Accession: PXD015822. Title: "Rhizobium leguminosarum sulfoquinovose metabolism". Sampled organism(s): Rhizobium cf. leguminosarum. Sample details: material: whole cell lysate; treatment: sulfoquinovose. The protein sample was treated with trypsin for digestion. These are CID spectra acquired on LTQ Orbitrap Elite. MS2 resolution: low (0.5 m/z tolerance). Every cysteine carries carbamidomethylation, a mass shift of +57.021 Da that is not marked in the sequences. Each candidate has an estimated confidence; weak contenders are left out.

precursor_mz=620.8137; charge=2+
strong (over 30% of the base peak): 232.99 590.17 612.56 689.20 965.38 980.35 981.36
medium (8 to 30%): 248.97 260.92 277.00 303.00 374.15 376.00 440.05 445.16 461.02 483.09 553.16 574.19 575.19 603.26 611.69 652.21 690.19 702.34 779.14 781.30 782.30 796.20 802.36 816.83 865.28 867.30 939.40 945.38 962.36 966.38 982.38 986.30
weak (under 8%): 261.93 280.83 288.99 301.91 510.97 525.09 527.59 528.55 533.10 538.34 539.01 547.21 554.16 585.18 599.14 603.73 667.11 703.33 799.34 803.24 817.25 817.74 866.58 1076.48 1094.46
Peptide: FIDYQEALNK
Confidence in the match: 0.99
Chemical formula: C57H85N13O18
Calculated mass: 1239.6136 Da
Measured neutral mass: 1239.613 Da
Stretches of unproven order: L8-N9
Marked peaks: {"y3": 374.15, "y4": 445.16, "y5": 574.19, "y6": 702.34, "y7": 865.28, "y8": 980.35, "y9^2+": 547.21, "b3": 376.00, "b4": 539.01, "b5": 667.11, "b6": 796.20, "b7": 867.30, "b9": 1094.46, "b6-NH3": 779.14, "a2": 232.99, "y2 or b2": 260.92, "b8-H2O or y8-H2O": 962.36, "precursor-H2O^2+": 611.69, "precursor-NH3^2+": 612.56, "y6 iso1": 703.33, "y8 iso1": 981.36}